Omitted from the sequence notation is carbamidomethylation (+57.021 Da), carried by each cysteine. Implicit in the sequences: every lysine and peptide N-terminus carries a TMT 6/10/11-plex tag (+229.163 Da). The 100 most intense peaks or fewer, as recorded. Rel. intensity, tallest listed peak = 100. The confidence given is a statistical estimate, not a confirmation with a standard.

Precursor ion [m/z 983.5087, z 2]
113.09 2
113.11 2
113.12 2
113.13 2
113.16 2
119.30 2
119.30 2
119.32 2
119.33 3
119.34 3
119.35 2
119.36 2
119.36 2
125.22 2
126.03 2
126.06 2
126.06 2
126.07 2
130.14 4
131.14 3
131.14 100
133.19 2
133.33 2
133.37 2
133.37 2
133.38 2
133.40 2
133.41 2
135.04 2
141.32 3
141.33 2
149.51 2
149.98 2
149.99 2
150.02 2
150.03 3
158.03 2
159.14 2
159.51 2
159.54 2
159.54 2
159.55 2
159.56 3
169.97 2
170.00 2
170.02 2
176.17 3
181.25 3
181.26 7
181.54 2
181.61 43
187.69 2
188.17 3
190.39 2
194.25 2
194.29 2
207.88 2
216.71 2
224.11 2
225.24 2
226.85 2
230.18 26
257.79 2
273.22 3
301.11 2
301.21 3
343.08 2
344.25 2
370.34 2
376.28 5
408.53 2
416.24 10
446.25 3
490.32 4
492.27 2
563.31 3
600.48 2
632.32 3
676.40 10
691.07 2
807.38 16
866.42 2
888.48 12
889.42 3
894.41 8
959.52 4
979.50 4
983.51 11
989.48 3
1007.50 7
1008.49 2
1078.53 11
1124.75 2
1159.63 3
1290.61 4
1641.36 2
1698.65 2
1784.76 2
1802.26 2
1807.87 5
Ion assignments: {"376.28": "y1 +K", "490.32": "y2 +N", "676.40": "y3 +W", "888.48": "y5 +PD", "959.52": "y6 +A", "1159.63": "y8 +SL", "301.21": "b1 +A", "416.24": "b2 +D", "563.31": "b3 +F", "807.38": "b5 +ED", "894.41": "b6 +S", "1007.50": "b7 +L", "1078.53": "b8 +A", "1290.61": "b10 +PD", "989.48": "b7-H2O", "273.22": "a1", "866.42": "a6", "979.50": "a7", "983.51": "parent²⁺", "130.14": "tag reporter", "131.14": "tag reporter", "131.14": "tag reporter", "1008.49": "b7 13C"}
Plausible peptides:
1. ADFEDSLAPDWNK	high, 99%
Modifications: only the fixed ones | Calculated monoisotopic mass: 1964.9886 Da | Explained intensity: 50% | Bond coverage: 10 of 12 | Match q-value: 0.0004 | Precursor neutral mass: 1965.003 Da

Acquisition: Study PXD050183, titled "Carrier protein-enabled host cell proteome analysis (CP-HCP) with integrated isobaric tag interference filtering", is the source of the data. The sample is from Escherichia coli. Conditions of this sample: strain: DH5-alpha; material: cell lysate digest; medium: LB broth. Digested with trypsin. For these measurements the instrument was Orbitrap Fusion and fragmentation was done by HCD.